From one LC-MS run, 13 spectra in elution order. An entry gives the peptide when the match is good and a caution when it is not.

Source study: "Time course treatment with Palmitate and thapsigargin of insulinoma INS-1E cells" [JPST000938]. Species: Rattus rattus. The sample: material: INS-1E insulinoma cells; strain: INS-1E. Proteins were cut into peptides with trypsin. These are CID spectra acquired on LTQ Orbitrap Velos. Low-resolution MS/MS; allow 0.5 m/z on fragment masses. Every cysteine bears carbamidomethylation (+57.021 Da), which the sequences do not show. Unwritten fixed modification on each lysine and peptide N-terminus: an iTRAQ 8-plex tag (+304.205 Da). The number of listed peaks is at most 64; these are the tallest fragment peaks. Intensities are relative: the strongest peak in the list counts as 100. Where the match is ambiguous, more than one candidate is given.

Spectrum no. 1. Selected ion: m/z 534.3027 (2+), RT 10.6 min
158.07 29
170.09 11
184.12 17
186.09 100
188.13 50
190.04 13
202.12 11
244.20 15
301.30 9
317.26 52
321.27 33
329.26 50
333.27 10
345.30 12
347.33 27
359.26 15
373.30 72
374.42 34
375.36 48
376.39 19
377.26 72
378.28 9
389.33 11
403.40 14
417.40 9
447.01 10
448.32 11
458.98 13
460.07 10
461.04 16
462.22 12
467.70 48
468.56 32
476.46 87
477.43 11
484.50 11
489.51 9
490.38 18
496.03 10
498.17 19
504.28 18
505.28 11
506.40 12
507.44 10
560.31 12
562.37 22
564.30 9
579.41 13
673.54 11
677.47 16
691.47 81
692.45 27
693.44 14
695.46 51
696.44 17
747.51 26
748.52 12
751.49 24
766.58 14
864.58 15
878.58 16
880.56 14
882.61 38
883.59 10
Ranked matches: unidentified

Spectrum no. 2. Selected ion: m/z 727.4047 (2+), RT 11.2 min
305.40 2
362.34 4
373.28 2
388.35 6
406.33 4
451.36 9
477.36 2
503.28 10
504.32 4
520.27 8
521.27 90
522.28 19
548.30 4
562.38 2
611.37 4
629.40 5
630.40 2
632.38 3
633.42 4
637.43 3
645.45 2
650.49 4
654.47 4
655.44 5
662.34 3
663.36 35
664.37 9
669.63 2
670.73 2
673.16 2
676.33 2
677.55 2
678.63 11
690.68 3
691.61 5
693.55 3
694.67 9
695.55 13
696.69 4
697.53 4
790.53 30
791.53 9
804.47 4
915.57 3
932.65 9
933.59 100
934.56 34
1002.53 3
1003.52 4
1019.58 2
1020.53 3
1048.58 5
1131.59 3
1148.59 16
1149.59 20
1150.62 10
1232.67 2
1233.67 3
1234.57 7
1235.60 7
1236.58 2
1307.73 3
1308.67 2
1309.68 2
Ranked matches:
#1 TDPGEQAK (0.75)
What each peak is: 406.33 is b1, 451.36 is y1, 503.28 is b2-H2O, 504.32 is b2-H2O iso1, 521.27 is b2, 632.38 is y3-H2O, 633.42 is y3-NH3, 650.49 is y3, 804.47 is b5, 932.65 is b6, 933.59 is y6, 934.56 is y6 iso1, 1003.52 is b7, 1048.58 is y7

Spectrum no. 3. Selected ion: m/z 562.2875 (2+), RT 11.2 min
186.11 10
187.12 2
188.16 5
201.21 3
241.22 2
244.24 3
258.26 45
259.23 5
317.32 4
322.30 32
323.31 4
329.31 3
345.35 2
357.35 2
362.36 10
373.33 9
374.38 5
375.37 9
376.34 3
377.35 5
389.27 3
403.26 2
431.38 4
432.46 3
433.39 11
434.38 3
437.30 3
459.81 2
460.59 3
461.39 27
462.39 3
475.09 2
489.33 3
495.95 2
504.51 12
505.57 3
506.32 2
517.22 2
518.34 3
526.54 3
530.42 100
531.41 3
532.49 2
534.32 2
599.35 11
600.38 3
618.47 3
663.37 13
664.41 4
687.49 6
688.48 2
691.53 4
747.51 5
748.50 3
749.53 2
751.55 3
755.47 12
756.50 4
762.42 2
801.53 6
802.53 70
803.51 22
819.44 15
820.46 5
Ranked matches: none found

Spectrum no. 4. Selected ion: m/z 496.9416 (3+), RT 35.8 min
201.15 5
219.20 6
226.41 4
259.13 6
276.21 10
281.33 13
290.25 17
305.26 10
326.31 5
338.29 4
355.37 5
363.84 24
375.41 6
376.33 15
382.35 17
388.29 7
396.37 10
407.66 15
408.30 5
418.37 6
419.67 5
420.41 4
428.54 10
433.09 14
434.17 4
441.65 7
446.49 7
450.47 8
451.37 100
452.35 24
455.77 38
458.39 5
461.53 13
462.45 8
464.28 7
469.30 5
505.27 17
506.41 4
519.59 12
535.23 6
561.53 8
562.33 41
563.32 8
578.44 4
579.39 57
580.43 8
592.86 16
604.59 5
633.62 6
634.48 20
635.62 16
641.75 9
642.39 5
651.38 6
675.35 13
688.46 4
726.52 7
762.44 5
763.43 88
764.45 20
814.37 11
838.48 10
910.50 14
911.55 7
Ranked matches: no confident match

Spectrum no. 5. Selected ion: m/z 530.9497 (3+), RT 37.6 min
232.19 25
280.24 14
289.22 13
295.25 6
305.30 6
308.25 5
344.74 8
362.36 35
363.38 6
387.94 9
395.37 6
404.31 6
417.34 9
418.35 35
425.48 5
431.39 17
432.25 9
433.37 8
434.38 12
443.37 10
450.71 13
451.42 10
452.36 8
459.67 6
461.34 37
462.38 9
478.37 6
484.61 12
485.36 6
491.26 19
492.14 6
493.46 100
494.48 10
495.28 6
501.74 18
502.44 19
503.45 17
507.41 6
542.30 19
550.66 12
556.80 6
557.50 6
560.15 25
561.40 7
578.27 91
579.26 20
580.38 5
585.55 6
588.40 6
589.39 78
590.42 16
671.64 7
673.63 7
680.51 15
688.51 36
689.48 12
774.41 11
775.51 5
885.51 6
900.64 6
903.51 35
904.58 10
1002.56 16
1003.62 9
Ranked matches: unknown

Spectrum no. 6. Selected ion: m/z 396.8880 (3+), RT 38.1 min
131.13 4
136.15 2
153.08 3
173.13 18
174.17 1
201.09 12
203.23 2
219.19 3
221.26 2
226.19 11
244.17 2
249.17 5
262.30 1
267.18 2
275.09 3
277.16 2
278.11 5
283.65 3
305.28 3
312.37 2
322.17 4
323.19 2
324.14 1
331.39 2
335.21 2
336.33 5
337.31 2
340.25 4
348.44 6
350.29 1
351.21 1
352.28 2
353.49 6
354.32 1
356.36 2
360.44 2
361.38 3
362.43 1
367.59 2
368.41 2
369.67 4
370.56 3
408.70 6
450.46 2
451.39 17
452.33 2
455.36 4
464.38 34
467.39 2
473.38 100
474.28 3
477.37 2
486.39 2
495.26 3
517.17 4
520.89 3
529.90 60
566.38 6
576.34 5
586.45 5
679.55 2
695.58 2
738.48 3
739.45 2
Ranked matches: none found

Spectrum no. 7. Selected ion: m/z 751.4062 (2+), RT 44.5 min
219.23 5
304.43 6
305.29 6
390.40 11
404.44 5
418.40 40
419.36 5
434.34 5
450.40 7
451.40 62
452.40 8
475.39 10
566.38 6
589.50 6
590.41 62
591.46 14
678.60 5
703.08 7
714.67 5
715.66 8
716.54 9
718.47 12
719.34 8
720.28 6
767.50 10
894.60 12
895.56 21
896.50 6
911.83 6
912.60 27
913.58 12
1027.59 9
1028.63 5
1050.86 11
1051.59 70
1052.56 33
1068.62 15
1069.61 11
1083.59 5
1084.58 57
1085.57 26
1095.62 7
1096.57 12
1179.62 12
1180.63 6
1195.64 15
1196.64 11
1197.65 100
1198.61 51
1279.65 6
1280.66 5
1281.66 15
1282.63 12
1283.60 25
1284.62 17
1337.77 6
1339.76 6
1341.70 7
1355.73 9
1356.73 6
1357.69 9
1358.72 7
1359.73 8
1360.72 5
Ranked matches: no confident match

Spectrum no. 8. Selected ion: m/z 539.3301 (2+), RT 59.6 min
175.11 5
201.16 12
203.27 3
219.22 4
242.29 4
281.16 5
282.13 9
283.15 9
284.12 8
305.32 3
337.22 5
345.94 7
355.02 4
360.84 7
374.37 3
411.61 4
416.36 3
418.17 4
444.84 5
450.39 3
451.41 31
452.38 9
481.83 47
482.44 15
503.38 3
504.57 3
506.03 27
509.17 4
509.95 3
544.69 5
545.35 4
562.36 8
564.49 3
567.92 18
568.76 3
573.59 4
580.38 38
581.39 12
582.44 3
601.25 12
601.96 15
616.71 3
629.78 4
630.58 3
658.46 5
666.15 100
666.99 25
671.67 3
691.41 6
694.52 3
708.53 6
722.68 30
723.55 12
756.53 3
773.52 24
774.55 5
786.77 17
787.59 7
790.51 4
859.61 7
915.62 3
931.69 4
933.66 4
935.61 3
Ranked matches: no confident match

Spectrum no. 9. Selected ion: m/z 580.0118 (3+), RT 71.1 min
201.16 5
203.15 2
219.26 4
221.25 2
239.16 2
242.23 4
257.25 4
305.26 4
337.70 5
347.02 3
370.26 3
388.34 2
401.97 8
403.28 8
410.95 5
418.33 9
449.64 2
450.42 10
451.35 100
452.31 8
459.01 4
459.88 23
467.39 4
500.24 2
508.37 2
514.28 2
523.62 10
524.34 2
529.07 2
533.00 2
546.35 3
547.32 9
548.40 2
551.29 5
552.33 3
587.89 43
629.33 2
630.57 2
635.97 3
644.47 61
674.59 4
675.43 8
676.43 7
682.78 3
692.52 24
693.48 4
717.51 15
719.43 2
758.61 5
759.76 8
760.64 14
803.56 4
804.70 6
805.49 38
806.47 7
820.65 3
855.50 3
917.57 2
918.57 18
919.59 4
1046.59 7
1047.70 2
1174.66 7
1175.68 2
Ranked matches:
#1 LEEELQQLK (0.98)
Mods: only the fixed ones
Calculated monoisotopic mass: 1737.0134 Da
What each peak is: 401.97 is y4-H2O^2+, 403.28 is b4^2+, 410.95 is y4^2+, 418.33 is b1, 451.35 is y1, 452.31 is y1 iso1, 459.88 is b5^2+, 467.39 is y5^2+, 523.62 is b6^2+ or y6-NH3^2+, 547.32 is b2, 548.40 is b2 iso1, 587.89 is b7^2+, 644.47 is b8^2+, 675.43 is y3-NH3, 692.52 is y3, 693.48 is y3 iso1, 803.56 is y4-NH3, 805.49 is b4, 806.47 is b4 iso1, 820.65 is y4, 918.57 is b5, 919.59 is b5 iso1, 1046.59 is b6, 1047.70 is b6 iso1, 1174.66 is b7, 1175.68 is b7 iso1

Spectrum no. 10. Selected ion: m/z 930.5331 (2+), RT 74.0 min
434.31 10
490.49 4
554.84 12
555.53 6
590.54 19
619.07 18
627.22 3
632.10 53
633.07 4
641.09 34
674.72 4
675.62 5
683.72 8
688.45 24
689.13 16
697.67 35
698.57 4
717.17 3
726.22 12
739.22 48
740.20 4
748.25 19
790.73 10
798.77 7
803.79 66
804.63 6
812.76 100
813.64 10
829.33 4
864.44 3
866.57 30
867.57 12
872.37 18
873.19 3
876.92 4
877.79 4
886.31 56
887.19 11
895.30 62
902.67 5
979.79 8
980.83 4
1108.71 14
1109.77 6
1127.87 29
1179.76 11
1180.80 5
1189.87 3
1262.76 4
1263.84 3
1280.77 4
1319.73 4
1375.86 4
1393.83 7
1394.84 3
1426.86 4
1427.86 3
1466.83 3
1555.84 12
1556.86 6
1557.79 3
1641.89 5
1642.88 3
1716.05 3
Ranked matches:
#1 EKLEATITEFA (0.90)
Mods: only the fixed ones
Calculated monoisotopic mass: 1859.0502 Da
What each peak is: 434.31 is b1, 590.54 is b5^2+, 632.10 is b6-H2O^2+, 641.09 is b6^2+, 697.67 is b7^2+, 748.25 is b8^2+, 812.76 is b9^2+, 866.57 is b2, 867.57 is b2 iso1, 886.31 is b10^2+, 979.79 is b3, 980.83 is b3 iso1, 1108.71 is b4, 1109.77 is b4 iso1, 1179.76 is b5, 1180.80 is b5 iso1, 1262.76 is b6-H2O, 1280.77 is b6, 1375.86 is b7-H2O, 1393.83 is b7, 1394.84 is b7 iso1, 1426.86 is y10, 1427.86 is y10 iso1, 1466.83 is a8

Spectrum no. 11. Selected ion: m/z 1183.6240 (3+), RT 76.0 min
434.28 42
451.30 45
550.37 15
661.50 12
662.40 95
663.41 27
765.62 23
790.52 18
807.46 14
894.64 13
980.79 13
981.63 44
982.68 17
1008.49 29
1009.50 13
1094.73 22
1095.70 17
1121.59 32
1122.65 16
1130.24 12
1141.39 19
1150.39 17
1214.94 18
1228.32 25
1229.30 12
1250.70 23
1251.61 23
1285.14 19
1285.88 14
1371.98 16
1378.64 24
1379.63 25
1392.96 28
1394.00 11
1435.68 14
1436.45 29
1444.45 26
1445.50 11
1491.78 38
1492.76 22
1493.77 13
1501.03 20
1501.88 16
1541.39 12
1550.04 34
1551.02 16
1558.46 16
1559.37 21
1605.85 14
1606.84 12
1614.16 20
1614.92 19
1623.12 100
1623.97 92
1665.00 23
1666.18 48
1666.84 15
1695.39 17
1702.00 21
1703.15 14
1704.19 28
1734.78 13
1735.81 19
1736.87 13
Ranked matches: unidentified

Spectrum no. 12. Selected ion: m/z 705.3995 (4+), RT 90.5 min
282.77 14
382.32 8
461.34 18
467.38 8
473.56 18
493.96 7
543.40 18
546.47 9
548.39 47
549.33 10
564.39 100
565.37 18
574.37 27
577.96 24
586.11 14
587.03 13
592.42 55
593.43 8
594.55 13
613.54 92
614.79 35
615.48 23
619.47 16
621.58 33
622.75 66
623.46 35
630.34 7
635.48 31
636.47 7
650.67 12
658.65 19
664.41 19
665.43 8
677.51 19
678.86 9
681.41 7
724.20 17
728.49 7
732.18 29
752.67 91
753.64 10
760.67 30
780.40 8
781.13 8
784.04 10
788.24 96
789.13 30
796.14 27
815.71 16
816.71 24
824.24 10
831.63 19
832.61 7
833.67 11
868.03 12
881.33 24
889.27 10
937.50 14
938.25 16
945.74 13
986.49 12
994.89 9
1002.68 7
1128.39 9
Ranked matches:
#1 KIHGAGEMAQELRELATLSR (0.30)
What each peak is: 473.56 is y8^2+, 592.42 is y16^3+, 594.55 is y10^2+, 658.65 is y11^2+, 752.67 is b9^2+, 816.71 is b10^2+, 824.24 is y14^2+, 833.67 is b2-NH3, 881.33 is b11^2+, 937.50 is b12^2+, 945.74 is y8

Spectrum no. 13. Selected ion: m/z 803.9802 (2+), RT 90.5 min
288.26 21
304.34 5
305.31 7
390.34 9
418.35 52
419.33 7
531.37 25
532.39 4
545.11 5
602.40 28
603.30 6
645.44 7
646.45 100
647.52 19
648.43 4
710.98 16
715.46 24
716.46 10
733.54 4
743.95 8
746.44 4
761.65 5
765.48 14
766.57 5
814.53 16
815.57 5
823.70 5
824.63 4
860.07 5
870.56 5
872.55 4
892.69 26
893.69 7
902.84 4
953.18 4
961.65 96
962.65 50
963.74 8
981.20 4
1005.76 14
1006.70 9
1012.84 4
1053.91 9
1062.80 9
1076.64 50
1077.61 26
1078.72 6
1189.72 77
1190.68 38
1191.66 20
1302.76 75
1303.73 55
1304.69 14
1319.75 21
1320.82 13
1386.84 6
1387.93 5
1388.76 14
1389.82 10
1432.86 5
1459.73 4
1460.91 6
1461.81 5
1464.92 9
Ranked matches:
#1 LLDFVLGQEIR (0.90)
Mods: only the fixed ones
Calculated monoisotopic mass: 1605.9397 Da
What each peak is: 288.26 is y2, 390.34 is a1, 418.35 is b1, 419.33 is b1 iso1, 531.37 is b2, 532.39 is b2 iso1, 602.40 is y5, 603.30 is y5 iso1, 646.45 is b3, 647.52 is b3 iso1, 715.46 is y6, 716.46 is y6 iso1, 765.48 is a4, 814.53 is y7, 815.57 is y7 iso1, 892.69 is b5, 893.69 is b5 iso1, 961.65 is y8, 962.65 is y8 iso1, 1005.76 is b6, 1006.70 is b6 iso1, 1062.80 is b7, 1076.64 is y9, 1077.61 is y9 iso1, 1189.72 is y10, 1302.76 is b9-NH3, 1303.73 is b9-NH3 iso1, 1319.75 is b9, 1320.82 is b9 iso1, 1432.86 is b10